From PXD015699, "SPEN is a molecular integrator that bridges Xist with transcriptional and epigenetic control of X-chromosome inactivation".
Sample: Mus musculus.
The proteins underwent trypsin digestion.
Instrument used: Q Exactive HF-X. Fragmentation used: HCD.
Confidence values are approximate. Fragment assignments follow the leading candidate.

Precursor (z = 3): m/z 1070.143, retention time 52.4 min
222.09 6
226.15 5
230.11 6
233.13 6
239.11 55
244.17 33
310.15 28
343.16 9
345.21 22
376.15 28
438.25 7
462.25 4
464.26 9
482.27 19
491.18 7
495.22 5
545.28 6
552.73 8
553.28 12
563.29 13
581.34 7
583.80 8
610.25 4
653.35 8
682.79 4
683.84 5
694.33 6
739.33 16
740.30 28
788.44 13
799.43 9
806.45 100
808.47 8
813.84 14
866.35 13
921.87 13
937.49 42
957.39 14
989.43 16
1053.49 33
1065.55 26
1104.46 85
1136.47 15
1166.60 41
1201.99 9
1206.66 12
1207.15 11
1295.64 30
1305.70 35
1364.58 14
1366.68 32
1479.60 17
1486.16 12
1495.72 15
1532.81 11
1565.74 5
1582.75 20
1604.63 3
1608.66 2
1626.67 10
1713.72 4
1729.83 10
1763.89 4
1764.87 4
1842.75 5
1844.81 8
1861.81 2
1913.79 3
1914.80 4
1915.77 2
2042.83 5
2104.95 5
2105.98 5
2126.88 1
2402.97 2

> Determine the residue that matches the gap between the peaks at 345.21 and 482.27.
Here the gap is 137.06, a match for histidine (H) with its residue mass of 137.06.

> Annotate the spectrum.
y2 +PK at 244.17 | y3 +T at 345.21 | y4 +H at 482.27 | y5 +V at 581.34 | y7 +PQ at 806.45 | y8 +M at 937.49 | y9 +Q at 1065.55 | y10 +T at 1166.60 | y10++ at 583.80 | y11 +E at 1295.64 | y12 +A at 1366.68 | y12++ at 683.84 | y13 +E at 1495.72 | y14 +S at 1582.75 | y15 +F at 1729.83 | y18 +PYD at 2104.95 | b2 +TH at 239.11 | b3 +A at 310.15 | b4 +K at 438.25 | b5 +D at 553.28 | b7 +GE at 739.33 | b9 +SY at 989.43 | b9++ at 495.22 | b10 +D at 1104.46 | b10++ at 552.73 | b12 +PY at 1364.58 | b12++ at 682.79 | b13 +D at 1479.60 | b13++ at 740.30 | b14 +F at 1626.67 | b14++ at 813.84 | b16 +SE at 1842.75 | b16++ at 921.87 | b17 +A at 1913.79 | b17++ at 957.39 | b18 +E at 2042.83 | b20++ +TQ at 1136.47 | b21 +M at 2402.97 | b21++ at 1201.99 | y2-H2O at 226.15 | y4-H2O at 464.26 | y4-NH3++ at 233.13 | y7-H2O at 788.44 | b14-H2O at 1608.66 | int. TQ at 230.11 | int. YDP at 376.15 | int. PQVH at 462.25 | int. DPYD at 491.18 | int. PQVHT at 563.29 | b17 isotope at 1914.80

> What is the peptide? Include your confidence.
THAKDGESYDPYDFSEAETQMPQVHTPK - 0.99

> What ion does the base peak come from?
Identity of m/z 806.45: y7 - the last 7 residues (PQVHTPK), charge 1+.